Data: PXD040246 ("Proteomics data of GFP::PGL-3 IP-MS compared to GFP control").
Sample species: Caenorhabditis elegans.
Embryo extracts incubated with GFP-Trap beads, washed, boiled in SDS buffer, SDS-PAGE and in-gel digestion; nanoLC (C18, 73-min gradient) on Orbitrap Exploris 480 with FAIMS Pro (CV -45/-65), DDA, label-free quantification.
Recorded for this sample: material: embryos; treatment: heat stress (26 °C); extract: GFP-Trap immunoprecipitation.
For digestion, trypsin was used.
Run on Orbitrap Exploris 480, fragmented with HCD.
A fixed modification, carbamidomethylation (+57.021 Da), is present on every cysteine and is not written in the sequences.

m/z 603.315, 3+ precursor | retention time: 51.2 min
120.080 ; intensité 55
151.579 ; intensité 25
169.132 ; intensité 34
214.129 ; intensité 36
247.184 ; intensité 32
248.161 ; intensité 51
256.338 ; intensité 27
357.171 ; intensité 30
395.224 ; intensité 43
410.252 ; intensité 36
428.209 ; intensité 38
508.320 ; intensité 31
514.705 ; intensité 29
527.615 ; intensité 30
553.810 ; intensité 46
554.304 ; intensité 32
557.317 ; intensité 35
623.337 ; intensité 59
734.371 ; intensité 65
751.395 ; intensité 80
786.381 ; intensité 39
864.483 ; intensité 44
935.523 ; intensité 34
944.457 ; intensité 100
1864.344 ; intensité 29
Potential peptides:
  GRPVFNDSAIQDLFTK	high
Modifications: none; Chemical formula: C81H126N22O25; Calculated mass: 1806.9264 Da; Matched intensity: 70%; Organism: Caenorhabditis elegans; Residues whose order the peaks leave open: G1-R2, P3-V4, N6-D7, T15-K16
Fragment matches:
* 120.080 = Imm-F
* 214.129 = b2
* 248.161 = y2
* 395.224 = y3
* 410.252 = b4
* 428.209 = b8-H2O++
* 508.320 = y4
* 557.317 = b5
* 623.337 = y5
* 734.371 = y6-NH3
* 751.395 = y6
* 786.381 = b7
* 864.483 = y7
* 935.523 = y8
* 944.457 = b9